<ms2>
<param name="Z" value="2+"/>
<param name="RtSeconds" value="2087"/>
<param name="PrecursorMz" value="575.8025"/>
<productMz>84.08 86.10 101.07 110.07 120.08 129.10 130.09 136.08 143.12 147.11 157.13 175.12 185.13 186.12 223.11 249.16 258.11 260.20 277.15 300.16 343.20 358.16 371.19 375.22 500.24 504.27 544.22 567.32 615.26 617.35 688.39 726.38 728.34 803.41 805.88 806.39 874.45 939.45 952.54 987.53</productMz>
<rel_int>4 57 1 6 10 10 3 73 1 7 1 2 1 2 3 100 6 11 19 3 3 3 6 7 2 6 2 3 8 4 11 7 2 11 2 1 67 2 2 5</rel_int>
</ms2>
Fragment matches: 84.08 immonium K-NH3; 86.10 immonium L/I; 129.10 y1-H2O; 130.09 y1-NH3; 136.08 immonium Y; 147.11 y1; 157.13 internal IA-CO; 185.13 internal IA; 249.16 a2; 258.11 internal ADA; 260.20 y2; 277.15 b2; 300.16 internal IAD; 358.16 internal IED; 371.19 internal IADA; 375.22 y3; 504.27 y4; 617.35 y5; 688.39 y6; 803.41 y7; 874.45 y8; 987.53 y9
Peptide call: YIADAIEDLK
Chance of being right: 99%
Not ruled out: n/a
Modified residues: none; Chemical formula: C52H83N11O18; Theoretical neutral mass: 1149.5918 Da; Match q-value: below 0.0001; From protein: Neuropeptide (NEZAVI_LOCUS7251, A0A9P0H8M8); Observed mass: 1149.590 Da

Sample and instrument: Sample from Nezara viridula. Experimental condition: material: salivary glands; sex and stage: mature female; extract: soluble protein extract, trypsin digest. Digested with trypsin. MS instrument: Q Exactive Plus.